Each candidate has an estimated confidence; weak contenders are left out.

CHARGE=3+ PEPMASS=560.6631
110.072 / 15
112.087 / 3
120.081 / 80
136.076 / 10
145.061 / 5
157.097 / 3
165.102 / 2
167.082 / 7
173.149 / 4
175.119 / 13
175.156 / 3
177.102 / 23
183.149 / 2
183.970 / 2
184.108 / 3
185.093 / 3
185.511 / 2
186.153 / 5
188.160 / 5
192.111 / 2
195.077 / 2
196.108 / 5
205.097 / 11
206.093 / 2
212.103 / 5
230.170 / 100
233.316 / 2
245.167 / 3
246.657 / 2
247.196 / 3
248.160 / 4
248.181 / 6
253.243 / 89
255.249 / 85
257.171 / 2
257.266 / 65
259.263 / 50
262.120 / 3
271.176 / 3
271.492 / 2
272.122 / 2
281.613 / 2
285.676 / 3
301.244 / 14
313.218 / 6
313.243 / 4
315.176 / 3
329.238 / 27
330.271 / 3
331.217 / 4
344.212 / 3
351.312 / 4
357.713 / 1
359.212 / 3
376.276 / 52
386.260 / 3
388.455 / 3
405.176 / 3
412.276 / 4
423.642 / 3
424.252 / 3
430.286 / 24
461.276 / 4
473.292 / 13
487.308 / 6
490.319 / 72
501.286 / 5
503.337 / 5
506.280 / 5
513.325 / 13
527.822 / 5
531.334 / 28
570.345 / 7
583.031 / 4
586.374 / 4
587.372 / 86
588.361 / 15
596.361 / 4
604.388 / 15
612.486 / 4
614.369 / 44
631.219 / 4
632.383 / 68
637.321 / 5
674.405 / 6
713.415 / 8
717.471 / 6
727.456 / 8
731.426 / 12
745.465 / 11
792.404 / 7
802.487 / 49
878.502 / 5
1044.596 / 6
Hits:
1. (tmt)-VTTTIGFGSPNK(tmt) (99%)
Modifications: a TMT 6/10/11-plex tag on the N-terminus and a TMT 6/10/11-plex tag on K12 | Molecular formula: C70[13C]8H128N16[15N]2O22 | Theoretical neutral mass: 1678.9660 Da | Share of listed intensity explained: 61% | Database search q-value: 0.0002 | Source protein: transketolase (KIW84_066448, A0A9D4WI64) | Location: 317-328 | Species: Pisum sativum | Residues whose order the peaks leave open: none
Identified fragments:
- 376.276: y1
- 490.319: y2
- 587.372: y3
- 674.405: y4
- 731.426: y5
- 329.238: b1
- 430.286: b2
- 531.334: b3
- 632.383: b4
- 745.465: b5
- 802.487: b6
- 473.292: y2-NH3
- 570.345: y3-NH3
- 285.676: y3-NH3^2
- 713.415: y5-H2O
- 412.276: b2-H2O
- 513.325: b3-H2O
- 614.369: b4-H2O
- 727.456: b5-H2O
- 301.244: a1
- 503.337: a3
- 604.388: a4
- 717.471: a5
- 145.061: internal GS
- 157.097: internal SP-CO
- 167.082: internal SP-H2O
- 177.102: internal GF-CO
- 184.108: internal PN-CO
- 185.093: internal SP
- 205.097: internal GF
- 212.103: internal PN
- 262.120: internal GFG
- 120.081: immonium F
- 230.170: whole tag

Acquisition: Species sampled: Lathyrus oleraceus subsp. oleraceus. Sample details: material: seed protein isolate. Proteolysis: trypsin. Recorded on Q Exactive.